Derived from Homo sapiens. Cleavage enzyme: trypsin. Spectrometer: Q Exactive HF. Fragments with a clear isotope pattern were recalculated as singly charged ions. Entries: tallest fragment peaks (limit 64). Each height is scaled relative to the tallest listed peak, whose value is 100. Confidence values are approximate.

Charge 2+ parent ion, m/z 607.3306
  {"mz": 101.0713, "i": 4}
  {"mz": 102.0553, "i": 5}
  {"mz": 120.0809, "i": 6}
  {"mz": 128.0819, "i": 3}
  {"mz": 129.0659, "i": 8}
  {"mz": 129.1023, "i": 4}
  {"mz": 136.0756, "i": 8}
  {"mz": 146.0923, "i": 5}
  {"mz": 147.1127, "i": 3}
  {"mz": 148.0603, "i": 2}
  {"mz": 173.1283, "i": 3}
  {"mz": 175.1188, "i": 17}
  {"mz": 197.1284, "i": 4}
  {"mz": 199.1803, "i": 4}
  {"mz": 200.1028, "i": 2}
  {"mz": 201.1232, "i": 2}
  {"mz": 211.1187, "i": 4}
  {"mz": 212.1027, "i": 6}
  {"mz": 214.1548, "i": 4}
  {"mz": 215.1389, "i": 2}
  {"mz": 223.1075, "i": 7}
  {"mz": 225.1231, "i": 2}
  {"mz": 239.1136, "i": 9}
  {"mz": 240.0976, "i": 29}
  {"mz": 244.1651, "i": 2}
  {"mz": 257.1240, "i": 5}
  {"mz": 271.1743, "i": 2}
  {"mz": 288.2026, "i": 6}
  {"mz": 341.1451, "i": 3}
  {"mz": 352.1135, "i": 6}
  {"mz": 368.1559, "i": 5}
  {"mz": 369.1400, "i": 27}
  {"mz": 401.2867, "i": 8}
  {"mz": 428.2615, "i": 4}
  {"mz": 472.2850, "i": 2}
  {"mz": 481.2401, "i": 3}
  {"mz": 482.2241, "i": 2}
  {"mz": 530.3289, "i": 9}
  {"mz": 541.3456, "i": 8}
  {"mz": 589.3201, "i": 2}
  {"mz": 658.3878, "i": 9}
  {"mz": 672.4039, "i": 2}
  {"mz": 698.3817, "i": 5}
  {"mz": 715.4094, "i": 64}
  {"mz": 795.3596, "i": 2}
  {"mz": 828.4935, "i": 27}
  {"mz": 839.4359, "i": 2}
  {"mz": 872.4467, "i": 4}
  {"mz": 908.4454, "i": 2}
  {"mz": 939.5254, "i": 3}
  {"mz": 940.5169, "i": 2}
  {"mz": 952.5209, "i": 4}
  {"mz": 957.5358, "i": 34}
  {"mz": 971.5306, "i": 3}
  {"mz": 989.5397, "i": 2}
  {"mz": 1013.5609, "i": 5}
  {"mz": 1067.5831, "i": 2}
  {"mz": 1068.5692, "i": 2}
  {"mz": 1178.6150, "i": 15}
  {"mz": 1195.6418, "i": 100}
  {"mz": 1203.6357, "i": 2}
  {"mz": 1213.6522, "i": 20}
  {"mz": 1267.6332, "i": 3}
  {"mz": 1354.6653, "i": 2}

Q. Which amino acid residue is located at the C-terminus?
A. Arginine, R.

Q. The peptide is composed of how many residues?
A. It has 10 residues.

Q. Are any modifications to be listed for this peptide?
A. The answer is no.

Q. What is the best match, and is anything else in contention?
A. QQELGQELLR
Probability: 0.99
Alternative assignments: none found

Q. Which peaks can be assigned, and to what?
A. y6 (715.4094) | y8 (957.5358) | b2-NH3 (240.0976) | y7 (828.4935) | b3-NH3 (369.1400) | precursor (1213.6522) | y1 (175.1188) | y4 (530.3289) | b2-H2O (239.1136) | y5 (658.3878) | y3 (401.2867) | y2 (288.2026) | b3-H2O (368.1559) | y6-NH3 (698.3817) | immonium E (102.0553) | b2 (257.1240) | a1 (101.0713) | b4-H2O (481.2401) | y8-H2O (939.5254) | y9-H2O (1067.5831) | y2-NH3 (271.1743) | b8-H2O (908.4454) | y8-NH3 (940.5169) | y9-NH3 (1068.5692) | b4-NH3 (482.2241) | b7-H2O (795.3596)

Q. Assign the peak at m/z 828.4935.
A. m/z 828.4935 is assigned as y7, that is, the last 7 residues (LGQELLR), charge 1+.

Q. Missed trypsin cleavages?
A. No missed cleavages.

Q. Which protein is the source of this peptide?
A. Alpha-ketoglutarate-dependent dioxygenase alkB homolog 4 (ALKBH4, Q9NXW9), residues 283 to 292.

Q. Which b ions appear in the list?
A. b2.